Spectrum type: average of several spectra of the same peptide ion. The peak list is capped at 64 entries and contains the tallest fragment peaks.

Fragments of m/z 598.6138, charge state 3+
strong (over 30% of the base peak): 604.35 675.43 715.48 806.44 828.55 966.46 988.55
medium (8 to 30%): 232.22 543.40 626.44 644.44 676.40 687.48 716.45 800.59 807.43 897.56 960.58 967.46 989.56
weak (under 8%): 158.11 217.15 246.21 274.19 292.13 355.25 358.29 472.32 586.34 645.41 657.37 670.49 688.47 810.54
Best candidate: RTDGLTALC(cam)MADDAAGR (confident, 99%)
Molecular formula: C70H120N24O27S2
Order taken from the database: R1-L5, D12-A15, G16-R17
Peak identities:
158.11 → y1-NH3
232.22 → y2
355.25 → b3-H2O
358.29 → b7 2+
472.32 → y5-NH3
543.40 → b5
586.34 → y6-H2O
604.35 → y6
626.44 → b6-H2O or y12 2+
644.44 → b6
645.41 → b6 13C
657.37 → y7-H2O
675.43 → y7
676.40 → y7 13C
687.48 → a7
715.48 → b7
716.45 → b7 13C
800.59 → a8
806.44 → y8
807.43 → y8 13C
828.55 → b8
960.58 → a9
966.46 → y9
967.46 → y9 13C
988.55 → b9
989.56 → b9 13C

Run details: This one is from Zea mays. Fragmentation by HCD. Fragments were measured at unit resolution, so match them within 0.5 m/z.